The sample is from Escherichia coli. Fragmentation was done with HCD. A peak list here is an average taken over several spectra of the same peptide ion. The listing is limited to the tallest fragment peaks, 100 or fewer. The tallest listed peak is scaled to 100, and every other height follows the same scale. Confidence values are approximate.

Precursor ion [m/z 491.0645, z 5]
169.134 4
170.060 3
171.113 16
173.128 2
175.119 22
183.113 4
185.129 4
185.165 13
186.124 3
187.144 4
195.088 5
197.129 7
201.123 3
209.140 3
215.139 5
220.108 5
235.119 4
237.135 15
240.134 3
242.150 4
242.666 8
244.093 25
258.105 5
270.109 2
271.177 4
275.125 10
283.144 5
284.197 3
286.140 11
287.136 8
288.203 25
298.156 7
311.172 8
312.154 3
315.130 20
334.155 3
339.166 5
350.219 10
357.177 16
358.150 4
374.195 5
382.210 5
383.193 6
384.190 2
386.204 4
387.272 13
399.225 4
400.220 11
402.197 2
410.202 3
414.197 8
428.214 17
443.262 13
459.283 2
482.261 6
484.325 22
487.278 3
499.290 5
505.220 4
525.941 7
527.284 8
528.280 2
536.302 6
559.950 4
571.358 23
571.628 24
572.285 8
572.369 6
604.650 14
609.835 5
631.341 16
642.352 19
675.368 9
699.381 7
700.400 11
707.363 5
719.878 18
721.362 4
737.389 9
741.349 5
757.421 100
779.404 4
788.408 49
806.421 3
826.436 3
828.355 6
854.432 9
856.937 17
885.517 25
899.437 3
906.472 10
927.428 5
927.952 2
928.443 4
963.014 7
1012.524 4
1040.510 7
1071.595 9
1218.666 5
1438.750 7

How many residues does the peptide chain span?
It has 22 residues.

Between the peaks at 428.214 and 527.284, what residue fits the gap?
Between the peaks lies a gap of 99.070, matching valine (V), for which the residue mass is 99.068.

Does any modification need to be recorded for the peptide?
Nope.

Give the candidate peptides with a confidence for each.
LGADAVIVHHGYFWKGESPVIR 99%

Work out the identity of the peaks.
169.13: internal PV-CO, 171.11: b2, 175.12: y1, 186.12: internal KG, 195.09: internal HG, 197.13: internal PV, 209.14: internal VH-CO, 237.14: internal VH, 242.15: b3, 242.67: y4²⁺, 244.09: internal GAD, 258.11: internal ADA, 271.18: y2-NH3, 275.13: internal HH, 284.20: internal AVI, 286.14: internal DAV, 288.20: y2, 315.13: internal GADA, 334.16: internal FW, 339.17: b4-H2O, 350.22: internal IVH, 357.18: b4, 358.15: internal HGY, 374.20: internal VHH, 387.27: y3, 399.23: internal DAVI, 400.22: a5, 402.20: internal KGES, 410.20: b5-H2O, 428.21: b5, 443.26: y8²⁺, 484.33: y4, 487.28: internal IVHH, 499.29: a6, 505.22: internal HGYF, 525.94: y13³⁺, 527.28: b6, 528.28: b6 isotope, 536.30: y9²⁺, 571.36: y5, 571.63: y14³⁺, 572.37: y5 isotope, 604.65: y15³⁺, 609.84: y10²⁺, 675.37: y17³⁺, 700.40: y6, 719.88: y12²⁺, 737.39: y19³⁺, 757.42: y7, 779.40: y13-H2O²⁺, 788.41: y13²⁺, 856.94: y14²⁺, 885.52: y8, 906.47: y15²⁺, 963.01: y16²⁺, 1071.60: y9, 1218.67: y10, 1438.75: y12

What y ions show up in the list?
y1, y2, y3, y4, y5, y6, y7, y8, y9, y10, y12, y13, y14, y15, y16, y17 and y19.

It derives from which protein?
GTP cyclohydrolase 1 type 2 homolog (ybgI, P0AFP6), residues 55 to 76.

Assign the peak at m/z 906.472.
The m/z 906.472 peak is y15²⁺, meaning the last 15 residues (VHHGYFWKGESPVIR), charge 2+.